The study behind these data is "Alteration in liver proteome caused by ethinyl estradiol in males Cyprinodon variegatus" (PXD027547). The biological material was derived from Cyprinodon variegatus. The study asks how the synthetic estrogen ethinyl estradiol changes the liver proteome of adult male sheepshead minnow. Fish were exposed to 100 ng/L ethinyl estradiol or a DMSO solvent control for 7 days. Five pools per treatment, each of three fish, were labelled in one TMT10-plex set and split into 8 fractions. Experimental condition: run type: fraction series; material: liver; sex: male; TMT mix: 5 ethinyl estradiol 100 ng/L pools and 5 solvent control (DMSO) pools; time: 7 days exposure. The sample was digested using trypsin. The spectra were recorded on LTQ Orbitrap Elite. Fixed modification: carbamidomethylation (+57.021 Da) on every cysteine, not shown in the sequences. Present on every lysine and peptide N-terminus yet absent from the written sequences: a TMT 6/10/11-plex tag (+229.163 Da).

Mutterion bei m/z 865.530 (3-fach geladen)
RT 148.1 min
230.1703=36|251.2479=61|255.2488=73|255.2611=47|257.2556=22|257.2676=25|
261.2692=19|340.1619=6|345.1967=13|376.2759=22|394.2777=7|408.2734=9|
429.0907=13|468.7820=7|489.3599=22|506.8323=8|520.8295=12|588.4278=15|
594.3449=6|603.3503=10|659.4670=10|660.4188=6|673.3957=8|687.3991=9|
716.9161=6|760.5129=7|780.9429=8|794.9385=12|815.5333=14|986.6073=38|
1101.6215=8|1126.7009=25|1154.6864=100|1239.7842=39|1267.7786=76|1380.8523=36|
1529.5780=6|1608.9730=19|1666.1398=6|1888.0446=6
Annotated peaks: 1154.6864 = b6, 1267.7786 = b7, 1239.7842 = a7, 986.6073 = y7, 230.1703 = tag ion, 1380.8523 = b8, 1126.7009 = a6, 376.2759 = y1, 489.3599 = y2, 1608.9730 = b10, 588.4278 = y3, 815.5333 = b3, 345.1967 = b1, 520.8295 = b5^2, 659.4670 = y4, 408.2734 = b3^2, 760.5129 = y5, 340.1619 = PQN internal
Top hit: DIKPQNLLLDPETAVLK, 0.99
Modifications: only the fixed ones
Calculated monoisotopic mass: 2593.5663 Da
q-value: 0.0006
Protein match: Glycogen synthase kinase-3 beta (A0A3Q2FVV1)
Residues: 181-197
Residues whose order the peaks leave open: I2-K3, P4-Q5, L9-D10, P11-E12